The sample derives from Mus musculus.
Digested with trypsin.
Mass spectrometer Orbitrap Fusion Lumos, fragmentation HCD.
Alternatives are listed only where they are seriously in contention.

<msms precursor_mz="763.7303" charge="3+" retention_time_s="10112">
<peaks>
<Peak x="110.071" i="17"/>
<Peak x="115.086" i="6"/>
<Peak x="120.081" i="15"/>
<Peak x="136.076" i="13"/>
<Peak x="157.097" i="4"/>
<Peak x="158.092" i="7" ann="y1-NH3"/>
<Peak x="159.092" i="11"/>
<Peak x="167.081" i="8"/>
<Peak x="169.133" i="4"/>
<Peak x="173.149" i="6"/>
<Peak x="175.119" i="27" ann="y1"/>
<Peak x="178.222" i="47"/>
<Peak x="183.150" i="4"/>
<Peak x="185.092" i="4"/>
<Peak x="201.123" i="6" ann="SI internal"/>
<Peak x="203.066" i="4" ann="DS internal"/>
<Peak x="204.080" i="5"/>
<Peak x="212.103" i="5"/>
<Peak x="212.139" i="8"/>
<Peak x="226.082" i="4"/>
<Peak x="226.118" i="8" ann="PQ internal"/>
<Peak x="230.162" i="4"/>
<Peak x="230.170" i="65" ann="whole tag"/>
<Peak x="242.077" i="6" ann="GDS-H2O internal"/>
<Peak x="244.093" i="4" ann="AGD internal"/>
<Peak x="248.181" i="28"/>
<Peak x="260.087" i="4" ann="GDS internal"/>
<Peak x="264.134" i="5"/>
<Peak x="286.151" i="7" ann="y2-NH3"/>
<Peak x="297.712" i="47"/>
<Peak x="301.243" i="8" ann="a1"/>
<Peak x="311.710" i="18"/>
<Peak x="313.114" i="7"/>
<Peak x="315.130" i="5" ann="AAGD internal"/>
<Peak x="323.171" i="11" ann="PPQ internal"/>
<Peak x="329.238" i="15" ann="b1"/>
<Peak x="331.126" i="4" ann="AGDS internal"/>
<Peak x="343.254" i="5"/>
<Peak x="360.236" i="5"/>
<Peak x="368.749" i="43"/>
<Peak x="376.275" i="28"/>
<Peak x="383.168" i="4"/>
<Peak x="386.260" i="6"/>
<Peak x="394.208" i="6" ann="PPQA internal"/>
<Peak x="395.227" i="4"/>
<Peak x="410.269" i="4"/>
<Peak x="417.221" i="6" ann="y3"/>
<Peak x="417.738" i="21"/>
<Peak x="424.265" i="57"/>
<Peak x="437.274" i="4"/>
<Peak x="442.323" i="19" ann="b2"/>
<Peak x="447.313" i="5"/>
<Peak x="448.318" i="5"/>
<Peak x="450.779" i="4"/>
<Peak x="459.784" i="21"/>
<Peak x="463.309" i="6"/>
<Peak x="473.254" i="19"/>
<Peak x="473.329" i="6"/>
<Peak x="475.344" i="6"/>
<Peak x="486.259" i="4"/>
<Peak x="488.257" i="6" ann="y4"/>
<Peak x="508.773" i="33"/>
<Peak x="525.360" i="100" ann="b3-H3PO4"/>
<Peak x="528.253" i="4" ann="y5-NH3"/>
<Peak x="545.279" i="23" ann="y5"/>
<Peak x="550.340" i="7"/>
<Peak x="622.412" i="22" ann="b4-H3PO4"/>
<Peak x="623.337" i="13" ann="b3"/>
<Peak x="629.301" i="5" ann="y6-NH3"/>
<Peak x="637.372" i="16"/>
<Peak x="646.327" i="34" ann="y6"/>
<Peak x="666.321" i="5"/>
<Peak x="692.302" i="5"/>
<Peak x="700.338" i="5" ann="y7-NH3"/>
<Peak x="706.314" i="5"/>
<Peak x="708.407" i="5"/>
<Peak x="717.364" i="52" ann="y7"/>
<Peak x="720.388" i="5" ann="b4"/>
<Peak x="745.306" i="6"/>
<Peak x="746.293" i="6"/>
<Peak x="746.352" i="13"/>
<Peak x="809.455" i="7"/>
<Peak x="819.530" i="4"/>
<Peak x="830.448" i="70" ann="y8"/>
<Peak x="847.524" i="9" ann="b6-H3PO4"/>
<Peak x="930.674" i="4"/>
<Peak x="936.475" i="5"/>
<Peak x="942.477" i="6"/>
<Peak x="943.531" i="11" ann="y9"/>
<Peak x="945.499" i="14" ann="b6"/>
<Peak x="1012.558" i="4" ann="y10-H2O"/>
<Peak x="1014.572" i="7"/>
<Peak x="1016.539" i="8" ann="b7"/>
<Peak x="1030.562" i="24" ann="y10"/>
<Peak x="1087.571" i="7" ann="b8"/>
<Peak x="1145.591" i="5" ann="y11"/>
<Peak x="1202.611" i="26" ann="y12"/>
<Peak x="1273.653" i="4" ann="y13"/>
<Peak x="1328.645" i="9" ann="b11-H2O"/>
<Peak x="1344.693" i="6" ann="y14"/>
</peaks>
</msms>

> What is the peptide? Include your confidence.
1. (tmt)-VLT(ph)PPQAAGDSILATGANQR 99%

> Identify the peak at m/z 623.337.
m/z: 623.337 | Ion: b3 | Description: the first 3 residues (VLT), charge 1+

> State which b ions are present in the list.
b1, b2, b3, b4, b6, b7 and b8.

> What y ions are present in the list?
y1, y3, y4, y5, y6, y7, y8, y9, y10, y11, y12, y13 and y14.